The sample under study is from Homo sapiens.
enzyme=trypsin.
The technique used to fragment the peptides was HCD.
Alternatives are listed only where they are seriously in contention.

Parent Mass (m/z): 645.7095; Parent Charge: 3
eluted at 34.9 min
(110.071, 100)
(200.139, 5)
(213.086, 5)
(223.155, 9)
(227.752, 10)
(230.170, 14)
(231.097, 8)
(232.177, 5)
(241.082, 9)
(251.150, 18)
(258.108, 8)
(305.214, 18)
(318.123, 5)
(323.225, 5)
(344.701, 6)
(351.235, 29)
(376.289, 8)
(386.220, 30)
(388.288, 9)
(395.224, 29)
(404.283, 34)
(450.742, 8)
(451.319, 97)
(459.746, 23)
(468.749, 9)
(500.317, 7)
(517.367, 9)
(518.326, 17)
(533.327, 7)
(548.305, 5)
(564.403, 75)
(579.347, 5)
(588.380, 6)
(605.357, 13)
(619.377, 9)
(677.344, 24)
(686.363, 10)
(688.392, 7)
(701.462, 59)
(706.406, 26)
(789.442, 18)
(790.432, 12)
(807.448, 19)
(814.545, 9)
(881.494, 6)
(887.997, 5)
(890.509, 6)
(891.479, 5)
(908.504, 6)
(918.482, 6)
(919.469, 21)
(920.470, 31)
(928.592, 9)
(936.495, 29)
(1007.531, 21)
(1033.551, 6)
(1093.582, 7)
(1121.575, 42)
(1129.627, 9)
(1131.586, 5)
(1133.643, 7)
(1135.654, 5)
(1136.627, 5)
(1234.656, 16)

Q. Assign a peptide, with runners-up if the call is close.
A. (tmtpro)-VNSTTEANIHLK(tmtpro)
Conf.: 0.99
Close rivals: none in contention

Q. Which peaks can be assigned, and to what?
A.
  110.071 imm(H)
  213.086 internal TE-H2O
  223.155 internal IH-CO
  231.097 internal TE
  251.150 internal IH
  305.214 intact tag
  351.235 y3^2+
  376.289 a1
  404.283 b1
  451.319 y1
  500.317 y6^2+
  518.326 b2
  564.403 y2
  605.357 b3
  686.363 b10^2+
  688.392 b4-H2O
  701.462 y3
  706.406 b4
  789.442 b5-H2O
  790.432 b5-NH3
  807.448 b5
  814.545 y4
  908.504 a6
  918.482 b6-H2O
  919.469 b6-NH3
  928.592 y5
  936.495 b6
  1007.531 b7
  1093.582 a8
  1121.575 b8
  1234.656 b9

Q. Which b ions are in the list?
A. b1, b2, b3, b4, b5, b6, b7, b8, b9 and b10.

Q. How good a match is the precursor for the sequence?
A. The calculated value is m/z 645.7100, and the resulting error is -0.8 ppm.

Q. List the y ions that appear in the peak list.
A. y1, y2, y3, y4, y5 and y6.